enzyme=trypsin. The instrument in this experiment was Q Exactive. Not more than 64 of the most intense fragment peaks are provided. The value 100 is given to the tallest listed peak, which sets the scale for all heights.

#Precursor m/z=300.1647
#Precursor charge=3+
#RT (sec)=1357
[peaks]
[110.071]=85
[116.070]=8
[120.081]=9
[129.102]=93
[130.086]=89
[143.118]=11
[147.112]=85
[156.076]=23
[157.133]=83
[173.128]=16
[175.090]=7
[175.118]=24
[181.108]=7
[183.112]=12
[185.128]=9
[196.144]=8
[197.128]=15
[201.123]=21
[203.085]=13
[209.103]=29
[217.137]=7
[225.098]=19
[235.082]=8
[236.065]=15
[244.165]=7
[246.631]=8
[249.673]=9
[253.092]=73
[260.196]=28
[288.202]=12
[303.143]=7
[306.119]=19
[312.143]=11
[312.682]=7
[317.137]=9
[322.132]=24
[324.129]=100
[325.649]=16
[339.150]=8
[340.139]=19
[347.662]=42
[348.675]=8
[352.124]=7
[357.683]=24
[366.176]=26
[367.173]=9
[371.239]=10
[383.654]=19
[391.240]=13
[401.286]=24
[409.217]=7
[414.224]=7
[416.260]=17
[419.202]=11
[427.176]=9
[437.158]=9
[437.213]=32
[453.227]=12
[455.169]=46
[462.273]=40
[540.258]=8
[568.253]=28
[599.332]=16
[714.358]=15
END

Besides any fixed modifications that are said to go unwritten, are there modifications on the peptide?
No, there is none to report.

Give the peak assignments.
110.071 imm(H), 129.102 y1-H2O, 130.086 y1-NH3, 147.112 y1, 157.133 a2, 185.128 b2, 260.196 y2, 324.129 internal-DHA, 348.675 y6-H2O^2, 357.683 y6^2, 366.176 internal-LDH, 391.240 y3, 409.217 a4, 414.224 y7^2, 419.202 b4-H2O, 437.213 b4, 453.227 internal-HAMI, 455.169 internal-DHAM, 462.273 y4, 599.332 y5, 714.358 y6

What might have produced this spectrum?
ALDHAMIK (confidence 99%)

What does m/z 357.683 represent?
Ion y6^2 is the peak at m/z 357.683: the last 6 residues (DHAMIK), charge 2+.

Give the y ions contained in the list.
y1, y2, y3, y4, y5, y6 and y7.